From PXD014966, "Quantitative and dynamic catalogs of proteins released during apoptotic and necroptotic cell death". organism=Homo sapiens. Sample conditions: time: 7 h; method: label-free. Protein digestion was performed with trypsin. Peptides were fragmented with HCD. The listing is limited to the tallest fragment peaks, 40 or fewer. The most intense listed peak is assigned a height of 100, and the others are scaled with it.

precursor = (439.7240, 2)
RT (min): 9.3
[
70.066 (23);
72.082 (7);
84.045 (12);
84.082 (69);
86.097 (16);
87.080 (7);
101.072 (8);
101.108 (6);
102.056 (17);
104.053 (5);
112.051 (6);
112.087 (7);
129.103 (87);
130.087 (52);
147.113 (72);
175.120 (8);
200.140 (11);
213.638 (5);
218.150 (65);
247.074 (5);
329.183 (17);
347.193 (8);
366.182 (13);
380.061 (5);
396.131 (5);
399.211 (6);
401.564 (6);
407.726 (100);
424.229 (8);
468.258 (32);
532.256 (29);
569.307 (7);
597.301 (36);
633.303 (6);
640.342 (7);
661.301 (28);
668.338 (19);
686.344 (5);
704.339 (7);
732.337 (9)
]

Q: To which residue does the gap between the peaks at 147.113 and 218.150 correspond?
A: The gap is 71.037, which matches alanine (A), residue mass 71.037.

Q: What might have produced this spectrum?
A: RLM[Oxidation]DEAK
Estimated confidence: 98%

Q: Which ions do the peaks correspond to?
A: [(84.045, "imm(E-H2O)"), (84.082, "imm(K-NH3)"), (86.097, "imm(L/I)"), (101.108, "imm(K)"), (102.056, "imm(E)"), (104.053, "imm(M)"), (112.087, "imm(R-NH3)"), (129.103, "y1-H2O"), (130.087, "y1-NH3"), (147.113, "y1"), (200.140, "y2-H2O"), (218.150, "y2"), (329.183, "y3-H2O"), (347.193, "y3"), (407.726, "parent-CH4SO^2+"), (468.258, "b4-CH4SO"), (532.256, "b4"), (597.301, "b5-CH4SO"), (633.303, "a5"), (661.301, "b5"), (668.338, "b6-CH4SO"), (704.339, "a6"), (732.337, "b6")]

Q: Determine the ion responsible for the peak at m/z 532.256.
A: The peak at m/z 532.256 is assigned to b4, which represents the first 4 residues (RLMD), charge 1+.

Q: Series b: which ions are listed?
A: b4, b5 and b6.

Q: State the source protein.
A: Lymphokine-activated killer T-cell-originated protein kinase (PBK, Q96KB5), residues 81 to 87.

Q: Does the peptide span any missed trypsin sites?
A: The chain stayed uncut after R1, which makes 1.